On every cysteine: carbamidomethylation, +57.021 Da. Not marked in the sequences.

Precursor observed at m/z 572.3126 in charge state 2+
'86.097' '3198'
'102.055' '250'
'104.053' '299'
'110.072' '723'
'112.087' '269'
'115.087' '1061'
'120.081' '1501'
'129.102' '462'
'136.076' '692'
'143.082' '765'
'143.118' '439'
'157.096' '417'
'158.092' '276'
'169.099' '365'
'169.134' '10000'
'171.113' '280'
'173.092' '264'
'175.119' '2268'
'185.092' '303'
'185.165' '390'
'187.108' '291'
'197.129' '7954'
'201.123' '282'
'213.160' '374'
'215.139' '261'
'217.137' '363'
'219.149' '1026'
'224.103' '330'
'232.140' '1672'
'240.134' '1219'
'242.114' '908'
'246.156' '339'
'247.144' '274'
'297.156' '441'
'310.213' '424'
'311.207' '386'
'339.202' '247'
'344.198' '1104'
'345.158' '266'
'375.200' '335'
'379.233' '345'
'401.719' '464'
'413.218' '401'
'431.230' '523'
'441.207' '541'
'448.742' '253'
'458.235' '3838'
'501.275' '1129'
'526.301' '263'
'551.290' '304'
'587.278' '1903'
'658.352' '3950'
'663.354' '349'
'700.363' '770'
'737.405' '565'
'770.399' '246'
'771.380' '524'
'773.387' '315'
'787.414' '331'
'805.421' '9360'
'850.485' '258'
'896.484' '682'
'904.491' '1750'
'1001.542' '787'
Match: AAPVFSLPEGR
Match probability: 99%
Close rivals: none
Monoisotopic mass: 1142.6084 Da
Matched intensity: 74%
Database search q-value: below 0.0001
What each peak is: [(86.097, "Imm-L/I"), (102.055, "Imm-E"), (112.087, "Imm-R-NH3"), (115.087, "a2"), (120.081, "Imm-F"), (143.082, "b2"), (158.092, "y1-NH3"), (169.134, "int. PV-CO"), (175.119, "y1"), (197.129, "int. PV"), (201.123, "int. SL"), (232.140, "y2"), (240.134, "b3"), (311.207, "a4"), (339.202, "b4"), (431.230, "int. PVFS"), (441.207, "y4-NH3"), (458.235, "y4"), (501.275, "y9++"), (658.352, "y6"), (787.414, "y7-H2O"), (805.421, "y7"), (904.491, "y8"), (1001.542, "y9")]
Probable co-eluting peptide: FVPVIPDEAR/2 at m/z 571.81, with y2 246.156, b2 247.144, b3 344.198, y3 375.200, y5 587.278, y6 700.363, y8 896.484

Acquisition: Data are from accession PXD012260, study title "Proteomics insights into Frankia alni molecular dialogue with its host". In terms of species, the sample is from Frankia alni ACN14a. Sample details: strain: ACN14a. The peptides result from digestion with trypsin. Instrument | Q Exactive.